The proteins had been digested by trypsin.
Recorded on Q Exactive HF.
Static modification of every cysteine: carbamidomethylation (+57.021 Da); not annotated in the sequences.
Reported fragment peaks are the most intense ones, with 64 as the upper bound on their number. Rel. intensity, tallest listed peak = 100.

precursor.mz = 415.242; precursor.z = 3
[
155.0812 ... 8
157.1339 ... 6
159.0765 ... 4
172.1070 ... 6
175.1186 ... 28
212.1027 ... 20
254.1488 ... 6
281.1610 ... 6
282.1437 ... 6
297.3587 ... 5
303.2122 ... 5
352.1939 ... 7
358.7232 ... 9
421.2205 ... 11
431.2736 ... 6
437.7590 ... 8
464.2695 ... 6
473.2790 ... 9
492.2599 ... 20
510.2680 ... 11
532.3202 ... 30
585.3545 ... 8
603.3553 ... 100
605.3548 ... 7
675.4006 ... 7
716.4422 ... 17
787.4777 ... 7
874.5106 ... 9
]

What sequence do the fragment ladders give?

The precursor ion at m/z 415.242 carries charge 3+, so its neutral mass is 1242.704 Da.

y fragments, read from the C-terminus, starting with one water and one proton (19.018):
y1 175.1186: +156.1008 = R
y2 303.2122: +128.0936 = K
y3 431.2736: +128.0614 = Q
y4 532.3202: +101.0466 = T
y5 603.3553: +71.0351 = A
y6 716.4422: +113.0869 = L/I
y7 787.4777: +71.0355 = A
y8 874.5106: +87.0329 = S
Last y ion to whole peptide (MH+): 369.20 = a stretch that the mass alone does not identify

What the steps support is <369.20>SALATQKR; they leave the rest open. Mass does not tell L from I, so L stands for either.

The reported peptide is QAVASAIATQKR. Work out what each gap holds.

The gap of 369.20 is QAVA, calculated 369.201.
The whole peptide comes to 1242.704 Da, against 1242.704 measured.

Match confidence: very strong
Labelled peaks:
y1 175.1186
y2 303.2122
y3 431.2736
y4 532.3202
y5 603.3553
y6 716.4422
y6²⁺ 358.7232
y7 787.4777
y8 874.5106
y8²⁺ 437.7590
y9²⁺ 473.2790
y5-H2O 585.3545
y9-H2O²⁺ 464.2695
b3-H2O 281.1610
b3-NH3 282.1437
b4-H2O 352.1939
b6-H2O 510.2680
a2 172.1070
int AS 159.0765